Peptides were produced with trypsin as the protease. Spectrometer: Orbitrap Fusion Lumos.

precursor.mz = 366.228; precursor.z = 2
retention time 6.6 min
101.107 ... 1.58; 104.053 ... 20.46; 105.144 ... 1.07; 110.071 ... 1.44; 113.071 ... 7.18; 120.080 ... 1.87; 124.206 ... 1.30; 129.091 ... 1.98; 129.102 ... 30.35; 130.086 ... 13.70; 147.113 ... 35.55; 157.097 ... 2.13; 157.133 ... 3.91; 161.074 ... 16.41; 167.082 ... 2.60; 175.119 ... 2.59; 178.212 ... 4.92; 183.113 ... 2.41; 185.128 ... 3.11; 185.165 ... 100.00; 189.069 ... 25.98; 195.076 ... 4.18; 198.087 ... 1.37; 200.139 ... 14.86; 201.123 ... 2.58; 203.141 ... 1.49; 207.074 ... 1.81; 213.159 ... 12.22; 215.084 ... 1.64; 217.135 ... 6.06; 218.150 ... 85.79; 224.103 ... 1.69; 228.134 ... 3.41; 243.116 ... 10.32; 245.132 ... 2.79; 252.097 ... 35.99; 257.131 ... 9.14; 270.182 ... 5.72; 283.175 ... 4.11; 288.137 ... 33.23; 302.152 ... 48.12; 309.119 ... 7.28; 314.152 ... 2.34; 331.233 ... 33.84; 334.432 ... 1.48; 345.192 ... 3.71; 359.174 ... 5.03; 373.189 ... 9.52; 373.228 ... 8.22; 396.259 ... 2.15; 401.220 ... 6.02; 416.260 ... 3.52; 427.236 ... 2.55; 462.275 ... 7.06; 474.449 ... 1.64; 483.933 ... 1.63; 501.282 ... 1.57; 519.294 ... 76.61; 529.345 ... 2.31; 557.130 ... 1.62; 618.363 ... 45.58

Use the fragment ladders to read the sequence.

Precursor record: m/z 366.228 | charge 2+ | neutral mass 730.441 Da.

Stepping through the y ions from the C-terminus, beginning from water plus a proton (19.018):
y1 147.113: +128.095 = K
y2 218.150: +71.037 = A
y3 331.233: +113.083 = L/I
y4 462.275: +131.042 = M
y5 519.294: +57.019 = G
y6 618.363: +99.069 = V
Beyond the last y ion, up to the whole peptide (MH+): 113.09 = L/I

b ladder (N-terminus first), start = proton (1.007):
b2 213.159: +212.152 = tentatively L/I + V, order unknown
b3 270.182: +57.023 = G
b4 401.220: +131.038 = M
Final b -> MH+ less water: 312.22 = possibly R + R

The peptide comes out as IVGMIAK, calculated mass 730.441 Da. Note that the steps do not separate L from I.

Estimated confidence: 99%
Peak annotations:
185.165,a2
218.150,y2
519.294,y5
302.152,internal GMI
618.363,y6
147.113,y1
331.233,y3
288.137,internal VGM
129.102,y1-H2O
189.069,internal GM
104.053,Imm-M
161.074,internal GM-CO
200.139,y2-H2O
130.086,y1-NH3
213.159,b2
373.189,internal GMIA
373.228,a4
462.275,y4
217.135,internal MI-CO
401.220,b4
270.182,b3
157.133,internal IA-CO
185.128,internal IA
245.132,internal MI
201.123,y2-NH3
157.097,internal VG
101.107,Imm-K